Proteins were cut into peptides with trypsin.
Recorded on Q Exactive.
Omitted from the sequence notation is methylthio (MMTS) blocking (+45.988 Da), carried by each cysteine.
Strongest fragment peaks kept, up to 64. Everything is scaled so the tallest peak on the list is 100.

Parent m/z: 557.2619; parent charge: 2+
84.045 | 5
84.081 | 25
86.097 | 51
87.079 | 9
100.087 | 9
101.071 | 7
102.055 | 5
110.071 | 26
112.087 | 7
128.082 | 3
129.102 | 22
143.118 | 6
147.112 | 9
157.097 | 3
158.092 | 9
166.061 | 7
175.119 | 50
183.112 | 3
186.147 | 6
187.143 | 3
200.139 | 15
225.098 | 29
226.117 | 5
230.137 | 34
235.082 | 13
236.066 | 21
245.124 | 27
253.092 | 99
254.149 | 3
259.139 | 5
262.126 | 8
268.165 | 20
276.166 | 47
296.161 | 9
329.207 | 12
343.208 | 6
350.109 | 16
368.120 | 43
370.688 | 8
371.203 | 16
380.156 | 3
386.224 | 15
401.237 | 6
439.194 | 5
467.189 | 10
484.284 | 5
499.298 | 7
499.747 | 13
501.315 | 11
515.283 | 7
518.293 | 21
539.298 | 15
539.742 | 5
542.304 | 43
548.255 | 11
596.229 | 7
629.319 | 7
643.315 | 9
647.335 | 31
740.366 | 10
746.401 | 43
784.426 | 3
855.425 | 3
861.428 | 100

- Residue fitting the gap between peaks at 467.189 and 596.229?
  Measured gap 129.040 versus residue mass 129.043: a match to glutamate (E).

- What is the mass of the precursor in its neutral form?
  1112.509 Da, the result of (m/z minus 1.00728) times 2.

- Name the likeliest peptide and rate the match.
  DHDVELETR 0.99

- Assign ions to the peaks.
  84.045 = Imm-E-18, 86.097 = Imm-L/I, 102.055 = Imm-E, 110.071 = Imm-H, 112.087 = Imm-R-17, 158.092 = y1-17, 175.119 = y1, 225.098 = a2, 235.082 = b2-18, 253.092 = b2, 259.139 = y2-17, 276.166 = y2, 350.109 = b3-18, 368.120 = b3, 439.194 = a4, 467.189 = b4, 499.747 = y8^2+, 518.293 = y4, 548.255 = precursor-18^2+, 596.229 = b5, 629.319 = y5-18, 647.335 = y5, 746.401 = y6, 861.428 = y7

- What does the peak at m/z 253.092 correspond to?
  Peak m/z 253.092 -> b2: the first 2 residues (DH), charge 1+.